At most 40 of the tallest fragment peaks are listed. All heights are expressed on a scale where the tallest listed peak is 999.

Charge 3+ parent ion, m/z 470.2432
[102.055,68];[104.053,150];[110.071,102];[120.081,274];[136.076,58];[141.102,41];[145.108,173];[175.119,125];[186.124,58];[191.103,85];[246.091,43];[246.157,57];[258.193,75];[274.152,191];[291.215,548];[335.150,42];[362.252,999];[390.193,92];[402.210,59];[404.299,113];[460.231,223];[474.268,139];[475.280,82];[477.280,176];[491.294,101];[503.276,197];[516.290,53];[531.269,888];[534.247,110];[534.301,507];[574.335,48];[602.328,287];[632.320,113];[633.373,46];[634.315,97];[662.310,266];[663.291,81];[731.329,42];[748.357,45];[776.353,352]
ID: (itraq4)-EWAMNVGDAK(itraq4)
Confidence in the match: high, 99%
Modifications: an iTRAQ 4-plex tag on the N-terminus and an iTRAQ 4-plex tag on K10 | Theoretical neutral mass: 1407.7060 Da | Matched intensity: 70% | Bond coverage: 9 of 9
Peak identities:
102.055,Imm-E
104.053,Imm-M
145.108,tag ion
246.091,int. MN
246.157,a(1)+
274.152,b(1)+
291.215,y(1)+
362.252,y(2)+
460.231,b(2)+
477.280,y(3)+
503.276,a(3)+
516.290,y(4)-H2O+
531.269,b(3)+
534.301,y(4)+
633.373,y(5)+
634.315,a(4)+
662.310,b(4)+
748.357,a(5)+
776.353,b(5)+

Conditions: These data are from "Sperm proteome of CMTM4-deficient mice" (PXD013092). The sample analysed here came from Mus musculus. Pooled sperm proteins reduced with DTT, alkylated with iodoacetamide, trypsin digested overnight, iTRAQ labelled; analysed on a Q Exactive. Conditions of this sample: material: sperm; itraq mix: Cmtm4 knockout and wild type. Cleaved with trypsin. Which instrument? Q Exactive.